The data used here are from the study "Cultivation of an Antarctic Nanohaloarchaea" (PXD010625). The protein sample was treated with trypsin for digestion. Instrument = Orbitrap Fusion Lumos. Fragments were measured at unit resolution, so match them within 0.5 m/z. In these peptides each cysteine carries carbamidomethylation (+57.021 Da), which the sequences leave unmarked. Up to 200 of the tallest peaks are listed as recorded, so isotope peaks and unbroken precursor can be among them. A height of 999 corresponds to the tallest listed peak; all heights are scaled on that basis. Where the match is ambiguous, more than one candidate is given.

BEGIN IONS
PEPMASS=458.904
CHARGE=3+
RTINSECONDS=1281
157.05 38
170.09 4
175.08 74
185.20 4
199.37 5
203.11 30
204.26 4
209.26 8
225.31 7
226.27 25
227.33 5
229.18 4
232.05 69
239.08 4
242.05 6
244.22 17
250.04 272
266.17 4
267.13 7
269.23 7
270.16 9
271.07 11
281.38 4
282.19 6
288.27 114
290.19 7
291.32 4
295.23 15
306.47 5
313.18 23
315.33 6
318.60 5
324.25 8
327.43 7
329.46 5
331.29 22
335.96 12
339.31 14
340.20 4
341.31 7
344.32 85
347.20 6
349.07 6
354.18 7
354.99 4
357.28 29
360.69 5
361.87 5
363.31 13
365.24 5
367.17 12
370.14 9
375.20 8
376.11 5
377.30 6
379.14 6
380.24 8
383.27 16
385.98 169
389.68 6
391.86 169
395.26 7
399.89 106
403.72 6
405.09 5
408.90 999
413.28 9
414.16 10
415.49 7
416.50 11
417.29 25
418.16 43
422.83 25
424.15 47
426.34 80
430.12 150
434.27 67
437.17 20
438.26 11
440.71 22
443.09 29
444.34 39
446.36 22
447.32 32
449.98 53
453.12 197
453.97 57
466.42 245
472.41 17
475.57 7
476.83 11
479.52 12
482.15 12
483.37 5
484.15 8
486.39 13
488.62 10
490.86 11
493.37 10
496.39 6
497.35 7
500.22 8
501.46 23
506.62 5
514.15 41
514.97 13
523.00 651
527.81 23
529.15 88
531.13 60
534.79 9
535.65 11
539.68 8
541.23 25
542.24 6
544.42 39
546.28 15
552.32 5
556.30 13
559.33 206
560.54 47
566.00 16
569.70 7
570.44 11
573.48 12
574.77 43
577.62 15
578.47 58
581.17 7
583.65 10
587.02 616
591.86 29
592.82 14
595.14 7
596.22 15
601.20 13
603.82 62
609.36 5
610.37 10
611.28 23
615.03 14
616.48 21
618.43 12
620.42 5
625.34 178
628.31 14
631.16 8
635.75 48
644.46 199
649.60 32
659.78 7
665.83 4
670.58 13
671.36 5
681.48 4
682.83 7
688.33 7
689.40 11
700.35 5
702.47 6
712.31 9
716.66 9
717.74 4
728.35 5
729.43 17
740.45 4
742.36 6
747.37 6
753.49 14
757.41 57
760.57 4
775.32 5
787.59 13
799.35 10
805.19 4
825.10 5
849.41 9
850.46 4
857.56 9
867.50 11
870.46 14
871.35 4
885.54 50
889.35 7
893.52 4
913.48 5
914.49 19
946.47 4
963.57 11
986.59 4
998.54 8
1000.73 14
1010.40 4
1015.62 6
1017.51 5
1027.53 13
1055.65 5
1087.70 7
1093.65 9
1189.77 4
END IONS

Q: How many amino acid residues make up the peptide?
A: It has 11 residues.

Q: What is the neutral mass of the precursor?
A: The calculation (m/z − 1.00728) × 3 returns 1373.690 Da.

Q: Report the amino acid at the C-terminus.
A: R, arginine.

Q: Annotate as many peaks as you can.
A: 203.11 is b2, 288.27 is y2, 313.18 is b3-H2O, 331.29 is b3, 344.32 is y5 2+, 391.86 is y9 3+, 399.89 is y6-H2O 2+, 408.90 is y6 2+, 417.29 is y3, 422.83 is b7 2+, 426.34 is b4-H2O, 430.12 is y10 3+, 444.34 is b4, 453.12 is p-H2O 3+, 466.42 is y7 2+, 523.00 is y8 2+, 541.23 is b5-H2O, 542.24 is b5-H2O iso1, 544.42 is b9 2+, 559.33 is b5, 587.02 is y9 2+, 644.46 is y10 2+

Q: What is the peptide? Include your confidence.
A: SDKLDERNEIR (99%)

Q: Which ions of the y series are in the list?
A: y2, y3, y5, y6, y7, y8, y9 and y10.

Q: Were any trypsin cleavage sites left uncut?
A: The enzyme failed to cut after K3 and R7, giving a count of 2.